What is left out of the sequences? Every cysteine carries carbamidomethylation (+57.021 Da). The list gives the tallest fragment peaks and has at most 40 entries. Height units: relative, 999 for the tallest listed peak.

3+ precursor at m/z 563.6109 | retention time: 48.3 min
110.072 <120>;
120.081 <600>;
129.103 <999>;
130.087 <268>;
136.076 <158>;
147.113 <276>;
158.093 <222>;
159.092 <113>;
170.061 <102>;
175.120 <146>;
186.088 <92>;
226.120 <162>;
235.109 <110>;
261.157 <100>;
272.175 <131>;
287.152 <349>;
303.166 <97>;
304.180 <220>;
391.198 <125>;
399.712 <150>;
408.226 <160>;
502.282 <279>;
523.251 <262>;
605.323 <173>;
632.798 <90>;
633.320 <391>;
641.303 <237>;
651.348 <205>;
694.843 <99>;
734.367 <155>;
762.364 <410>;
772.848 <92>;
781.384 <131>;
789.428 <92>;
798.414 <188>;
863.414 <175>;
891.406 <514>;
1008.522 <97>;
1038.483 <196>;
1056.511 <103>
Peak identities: 147.113 is y1 | 261.157 is y2 | 408.226 is y3 | 523.251 is y4 | 651.348 is y5 | 798.414 is y6 | 399.712 is y6^2 | 1056.511 is y8 | 304.180 is b2 | 502.282 is b4 | 633.320 is b5 | 762.364 is b6 | 891.406 is b7 | 1038.483 is b8 | 641.303 is b10^2 | 129.103 is y1-18 | 130.087 is y1-17 | 391.198 is y3-17 | 781.384 is y6-17 | 287.152 is b2-17 | 605.323 is a5 | 734.367 is a6 | 863.414 is a7 | 120.081 is immonium F
Sequence: FRPTMEEFKDFNK (firm)
Mods: none; Molecular formula: C77H113N19O22S; Calculated monoisotopic mass: 1687.8028 Da; Precursor error: +4.8 ppm; Matched intensity: 78%; Bonds covered: 10 of 12; Neutral mass: 1687.811 Da; Residues whose order the peaks leave open: F1-R2, P3-T4

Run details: Derived from Homo sapiens. Dissociation method: HCD.